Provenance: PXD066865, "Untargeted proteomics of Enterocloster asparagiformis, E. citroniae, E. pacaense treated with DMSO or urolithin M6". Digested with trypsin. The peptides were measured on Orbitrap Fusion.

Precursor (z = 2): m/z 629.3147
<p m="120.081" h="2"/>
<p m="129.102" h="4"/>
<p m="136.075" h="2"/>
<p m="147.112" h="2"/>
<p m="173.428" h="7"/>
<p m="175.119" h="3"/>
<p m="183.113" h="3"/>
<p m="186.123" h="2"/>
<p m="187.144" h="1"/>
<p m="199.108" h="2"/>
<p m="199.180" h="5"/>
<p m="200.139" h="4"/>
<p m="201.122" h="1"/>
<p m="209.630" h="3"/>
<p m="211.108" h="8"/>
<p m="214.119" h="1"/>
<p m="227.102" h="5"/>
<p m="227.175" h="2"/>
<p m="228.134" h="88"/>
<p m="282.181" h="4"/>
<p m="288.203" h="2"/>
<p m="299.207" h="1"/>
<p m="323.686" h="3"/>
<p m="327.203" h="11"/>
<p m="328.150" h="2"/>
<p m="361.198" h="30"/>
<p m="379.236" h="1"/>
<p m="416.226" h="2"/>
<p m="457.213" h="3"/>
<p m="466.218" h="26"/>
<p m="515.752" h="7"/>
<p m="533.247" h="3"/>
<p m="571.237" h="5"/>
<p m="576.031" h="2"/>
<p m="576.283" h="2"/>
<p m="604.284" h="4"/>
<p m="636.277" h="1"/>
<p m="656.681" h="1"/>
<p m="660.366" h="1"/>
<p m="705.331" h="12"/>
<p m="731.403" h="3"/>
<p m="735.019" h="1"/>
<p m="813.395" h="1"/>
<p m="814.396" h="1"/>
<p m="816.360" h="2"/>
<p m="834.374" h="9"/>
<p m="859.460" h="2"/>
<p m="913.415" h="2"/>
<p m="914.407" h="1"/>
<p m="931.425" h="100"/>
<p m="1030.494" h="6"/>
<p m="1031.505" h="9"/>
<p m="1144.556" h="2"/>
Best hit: LNVPETAGDWR
Estimated confidence: high, 99%
PTMs: none
Calculated monoisotopic mass: 1256.6149 Da
Intensity explained: 83%
Bonds covered: 8 of 10
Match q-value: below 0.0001
Protein: ABC transporter substrate-binding protein (WMQ36_00060, A0ABV1CZ05)
Position in protein: 312-322
Taxon: Enterocloster hominis
Residues whose order the peaks leave open: L1-N2, G8-D9
Peak assignments: {"175.119": "y1", "186.123": "internal NV-CO", "199.108": "internal PE-CO", "200.139": "a2", "211.108": "b2-NH3", "214.119": "internal NV", "227.102": "internal PE", "228.134": "b2", "299.207": "a3", "327.203": "b3", "328.150": "internal PET", "361.198": "y2", "457.213": "y8-H2O++", "466.218": "y8++", "515.752": "y9++", "533.247": "y4", "571.237": "internal PETAGD", "604.284": "y5", "705.331": "y6", "816.360": "y7-H2O", "834.374": "y7", "913.415": "y8-H2O", "914.407": "y8-NH3", "931.425": "y8", "1030.494": "y9"}